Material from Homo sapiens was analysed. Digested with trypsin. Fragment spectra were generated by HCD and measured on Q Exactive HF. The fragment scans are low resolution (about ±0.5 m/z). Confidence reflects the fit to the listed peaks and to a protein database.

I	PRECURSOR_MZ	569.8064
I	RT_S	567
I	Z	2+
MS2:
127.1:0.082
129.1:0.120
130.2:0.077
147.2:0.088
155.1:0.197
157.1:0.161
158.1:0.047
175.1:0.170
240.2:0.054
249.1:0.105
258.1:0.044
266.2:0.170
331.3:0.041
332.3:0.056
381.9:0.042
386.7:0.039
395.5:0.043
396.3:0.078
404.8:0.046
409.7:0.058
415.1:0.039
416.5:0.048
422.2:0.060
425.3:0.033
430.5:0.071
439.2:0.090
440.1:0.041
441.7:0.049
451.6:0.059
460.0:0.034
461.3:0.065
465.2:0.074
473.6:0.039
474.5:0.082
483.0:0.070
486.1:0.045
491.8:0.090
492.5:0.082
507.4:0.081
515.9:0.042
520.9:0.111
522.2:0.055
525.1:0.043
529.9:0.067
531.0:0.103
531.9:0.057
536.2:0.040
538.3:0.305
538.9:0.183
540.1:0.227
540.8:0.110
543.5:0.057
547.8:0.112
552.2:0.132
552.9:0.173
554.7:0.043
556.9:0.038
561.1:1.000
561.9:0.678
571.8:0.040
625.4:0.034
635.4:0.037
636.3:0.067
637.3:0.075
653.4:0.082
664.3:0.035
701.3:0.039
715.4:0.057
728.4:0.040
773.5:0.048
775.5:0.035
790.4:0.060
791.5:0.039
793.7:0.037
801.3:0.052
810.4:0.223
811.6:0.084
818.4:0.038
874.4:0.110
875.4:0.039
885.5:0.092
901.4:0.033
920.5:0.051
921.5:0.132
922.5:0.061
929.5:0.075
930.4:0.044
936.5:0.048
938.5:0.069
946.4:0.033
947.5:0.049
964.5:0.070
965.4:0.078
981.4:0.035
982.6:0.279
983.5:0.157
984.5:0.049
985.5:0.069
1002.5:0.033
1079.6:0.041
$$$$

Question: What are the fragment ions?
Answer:
561.1: prec-H2O++
982.6: y10
810.4: y8-H2O
175.1: y1
157.1: y1-H2O
983.5: y10 iso1
552.2: b6
129.1: a1
885.5: y9
491.8: y10++
439.2: b9++
811.6: y8-H2O iso1
653.4: b7
396.3: a4
636.3: b7-NH3
790.4: b8
715.4: y7
332.3: y3-NH3
947.5: b10-NH3
773.5: b8-NH3
486.1: y4
331.3: y3-H2O
791.5: b8 iso1
635.4: b7-H2O

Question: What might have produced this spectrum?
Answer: RPGIGATHSSR (0.99)